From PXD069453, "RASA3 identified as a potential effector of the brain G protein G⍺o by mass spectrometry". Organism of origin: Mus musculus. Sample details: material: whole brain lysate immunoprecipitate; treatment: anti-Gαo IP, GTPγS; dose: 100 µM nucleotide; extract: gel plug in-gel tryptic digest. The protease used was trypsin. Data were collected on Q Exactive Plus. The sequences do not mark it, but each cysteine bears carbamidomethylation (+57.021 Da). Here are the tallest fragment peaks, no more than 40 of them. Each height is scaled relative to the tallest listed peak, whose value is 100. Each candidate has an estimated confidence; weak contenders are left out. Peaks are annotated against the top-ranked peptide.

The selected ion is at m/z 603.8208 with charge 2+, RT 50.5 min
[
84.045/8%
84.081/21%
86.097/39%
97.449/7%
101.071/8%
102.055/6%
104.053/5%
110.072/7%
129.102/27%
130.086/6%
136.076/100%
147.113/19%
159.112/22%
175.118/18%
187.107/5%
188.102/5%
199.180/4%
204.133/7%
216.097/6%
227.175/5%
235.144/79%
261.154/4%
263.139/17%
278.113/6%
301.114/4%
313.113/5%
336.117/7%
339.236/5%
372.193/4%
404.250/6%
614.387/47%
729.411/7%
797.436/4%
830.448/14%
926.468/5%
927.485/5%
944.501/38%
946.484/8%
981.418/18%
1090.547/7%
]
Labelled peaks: immonium E-H2O 84.045; immonium K-NH3 84.081; immonium L/I 86.097; immonium E 102.055; y1-H2O 129.102; y1-NH3 130.086; immonium Y 136.076; y1 147.113; internal NT-CO 188.102; internal NT 216.097; a2 235.144; b2 263.139; internal YN 278.113; internal PLK 339.236; y3 404.250; y5 614.387; y6 729.411; y8-NH3 927.485; y8 944.501; y9-NH3 1090.547
Suggested sequence: VYNTDPLKEK
Conf.: 99%
Runners-up: -
Molecular formula: C54H87N13O18
Share of listed intensity explained: 74%
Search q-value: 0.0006
Source protein: WD repeat domain phosphoinositide-interacting protein 3 (Wdr45b, Q9CR39)
Taxon: Mus musculus
Neutral mass: 1205.627 Da